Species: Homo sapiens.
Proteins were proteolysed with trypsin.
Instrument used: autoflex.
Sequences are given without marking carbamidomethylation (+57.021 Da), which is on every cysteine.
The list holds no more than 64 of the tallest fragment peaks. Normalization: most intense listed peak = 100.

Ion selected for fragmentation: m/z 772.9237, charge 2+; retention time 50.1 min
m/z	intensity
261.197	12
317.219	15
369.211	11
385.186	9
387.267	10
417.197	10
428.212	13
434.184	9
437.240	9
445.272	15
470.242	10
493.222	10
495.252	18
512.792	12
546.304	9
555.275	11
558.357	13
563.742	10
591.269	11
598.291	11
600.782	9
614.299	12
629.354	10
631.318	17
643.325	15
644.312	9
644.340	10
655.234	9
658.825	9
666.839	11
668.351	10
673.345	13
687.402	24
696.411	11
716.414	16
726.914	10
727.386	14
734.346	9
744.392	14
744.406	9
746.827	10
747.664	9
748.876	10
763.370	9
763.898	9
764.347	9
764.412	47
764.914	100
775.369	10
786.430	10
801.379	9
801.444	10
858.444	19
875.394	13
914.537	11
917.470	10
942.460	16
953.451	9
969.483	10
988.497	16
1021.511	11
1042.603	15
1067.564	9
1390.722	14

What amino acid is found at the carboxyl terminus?
That is lysine (K).

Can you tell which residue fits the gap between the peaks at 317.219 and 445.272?
Here the gap is 128.053, a match for glutamine (Q) with its residue mass of 128.059.

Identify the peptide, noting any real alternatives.
[Delta:H(2)C(2)]-KGGSFQLNELQGLK, 85% / another sequence or form, 15%

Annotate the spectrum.
y3 = 317.219; y4 = 445.272; y5 = 558.357; y6 = 687.402; y7 = 801.444; y8 = 914.537; y9 = 1042.603; y13 = 1390.722; b6 = 631.318; b7 = 744.406; b8 = 858.444; b12(2+) = 643.325; y9-H2O(2+) = 512.792; b6-NH3 = 614.299; b7-NH3 = 727.386; b9-H2O = 969.483; p-NH3(2+) = 764.412; int ELQG = 428.212

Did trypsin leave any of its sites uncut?
n = 1; after K1.

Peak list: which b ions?
b6, b7, b8 and b12.

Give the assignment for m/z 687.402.
The annotation at m/z 687.402 is y6, which stands for the last 6 residues (ELQGLK), charge 1+.